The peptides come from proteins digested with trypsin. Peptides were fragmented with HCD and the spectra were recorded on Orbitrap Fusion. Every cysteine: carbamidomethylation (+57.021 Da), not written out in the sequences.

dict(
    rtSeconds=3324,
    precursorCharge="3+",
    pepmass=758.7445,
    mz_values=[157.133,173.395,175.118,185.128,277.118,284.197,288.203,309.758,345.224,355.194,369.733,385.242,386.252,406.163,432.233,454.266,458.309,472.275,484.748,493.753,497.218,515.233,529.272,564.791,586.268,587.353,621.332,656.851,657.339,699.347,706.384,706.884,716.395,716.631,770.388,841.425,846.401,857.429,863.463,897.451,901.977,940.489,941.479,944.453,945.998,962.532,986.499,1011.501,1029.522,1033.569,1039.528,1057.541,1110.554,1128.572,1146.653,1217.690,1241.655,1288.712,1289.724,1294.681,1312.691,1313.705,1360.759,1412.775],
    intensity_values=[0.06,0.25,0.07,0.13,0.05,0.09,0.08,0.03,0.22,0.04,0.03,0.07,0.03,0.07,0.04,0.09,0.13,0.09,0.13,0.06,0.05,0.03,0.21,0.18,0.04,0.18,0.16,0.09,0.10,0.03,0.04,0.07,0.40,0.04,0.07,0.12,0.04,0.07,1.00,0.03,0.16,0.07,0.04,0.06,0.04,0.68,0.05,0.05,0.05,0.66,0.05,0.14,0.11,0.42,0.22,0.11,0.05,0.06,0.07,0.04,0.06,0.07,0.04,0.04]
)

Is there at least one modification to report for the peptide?
No modification to report.

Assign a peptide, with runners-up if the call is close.
1. LAVTSPGGMTAAAIAVFEELGLR: secure

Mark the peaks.
157.133 [a2] | 175.118 [y1] | 185.128 [b2] | 277.118 [internal FE] | 284.197 [b3] | 288.203 [y2] | 345.224 [y3] | 385.242 [b4] | 406.163 [internal FEE] | 432.233 [y7^2] | 454.266 [b5-H2O] | 458.309 [y4] | 472.275 [b5] | 515.233 [internal PGGMTA] | 587.353 [y5] | 716.395 [y6] | 863.463 [y7] | 897.451 [b10-H2O] | 901.977 [y18^2] | 962.532 [y8] | 986.499 [b11] | 1033.569 [y9] | 1039.528 [b12-H2O] | 1057.541 [b12] | 1110.554 [b13-H2O] | 1128.572 [b13] | 1146.653 [y10] | 1217.690 [y11] | 1241.655 [b14] | 1294.681 [b15-H2O] | 1312.691 [b15] | 1313.705 [b15+i]